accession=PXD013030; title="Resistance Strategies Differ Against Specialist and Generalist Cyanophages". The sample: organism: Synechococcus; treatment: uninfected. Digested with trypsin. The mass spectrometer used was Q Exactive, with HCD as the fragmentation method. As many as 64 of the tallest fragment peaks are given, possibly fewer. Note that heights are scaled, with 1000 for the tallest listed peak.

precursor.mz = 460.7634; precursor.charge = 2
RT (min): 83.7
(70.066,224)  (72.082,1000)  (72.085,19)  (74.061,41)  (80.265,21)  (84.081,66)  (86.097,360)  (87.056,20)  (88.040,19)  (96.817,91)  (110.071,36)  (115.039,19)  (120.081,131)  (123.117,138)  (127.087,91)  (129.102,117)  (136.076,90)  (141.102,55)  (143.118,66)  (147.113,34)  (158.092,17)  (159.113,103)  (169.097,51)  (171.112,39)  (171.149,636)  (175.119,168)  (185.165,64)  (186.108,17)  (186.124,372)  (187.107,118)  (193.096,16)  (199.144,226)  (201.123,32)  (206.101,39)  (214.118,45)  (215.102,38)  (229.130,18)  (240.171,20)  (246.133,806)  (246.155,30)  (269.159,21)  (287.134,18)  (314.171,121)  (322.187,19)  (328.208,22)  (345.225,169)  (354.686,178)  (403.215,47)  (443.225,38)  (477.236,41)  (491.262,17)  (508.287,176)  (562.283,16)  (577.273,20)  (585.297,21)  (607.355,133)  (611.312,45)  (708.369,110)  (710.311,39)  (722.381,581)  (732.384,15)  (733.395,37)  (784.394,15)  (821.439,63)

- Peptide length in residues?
  It contains 8 residues.

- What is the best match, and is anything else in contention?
  VVDVYVAR, firm

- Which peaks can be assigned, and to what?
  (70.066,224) [n/a]  (72.082,1000) [Imm-V]  (72.085,19) [n/a]  (74.061,41) [n/a]  (80.265,21) [n/a]  (84.081,66) [n/a]  (86.097,360) [n/a]  (87.056,20) [n/a]  (88.040,19) [Imm-D]  (96.817,91) [n/a]  (110.071,36) [n/a]  (115.039,19) [n/a]  (120.081,131) [n/a]  (123.117,138) [n/a]  (127.087,91) [n/a]  (129.102,117) [n/a]  (136.076,90) [Imm-Y]  (141.102,55) [n/a]  (143.118,66) [int(VA-CO)]  (147.113,34) [n/a]  (158.092,17) [y1-NH3+]  (159.113,103) [n/a]  (169.097,51) [n/a]  (171.112,39) [int(VA)]  (171.149,636) [a2+]  (175.119,168) [y1+]  (185.165,64) [n/a]  (186.108,17) [n/a]  (186.124,372) [n/a]  (187.107,118) [int(VD-CO)]  (193.096,16) [n/a]  (199.144,226) [b2+]  (201.123,32) [n/a]  (206.101,39) [n/a]  (214.118,45) [n/a]  (215.102,38) [int(VD)]  (229.130,18) [y2-NH3+]  (240.171,20) [n/a]  (246.133,806) [y4-NH3++]  (246.155,30) [y2+]  (269.159,21) [n/a]  (287.134,18) [n/a]  (314.171,121) [b3+]  (322.187,19) [n/a]  (328.208,22) [n/a]  (345.225,169) [y3+]  (354.686,178) [n/a]  (403.215,47) [n/a]  (443.225,38) [n/a]  (477.236,41) [int(VDVY)]  (491.262,17) [y4-NH3+]  (508.287,176) [y4+]  (562.283,16) [n/a]  (577.273,20) [n/a]  (585.297,21) [n/a]  (607.355,133) [y5+]  (611.312,45) [n/a]  (708.369,110) [n/a]  (710.311,39) [n/a]  (722.381,581) [y6+]  (732.384,15) [n/a]  (733.395,37) [n/a]  (784.394,15) [n/a]  (821.439,63) [n/a]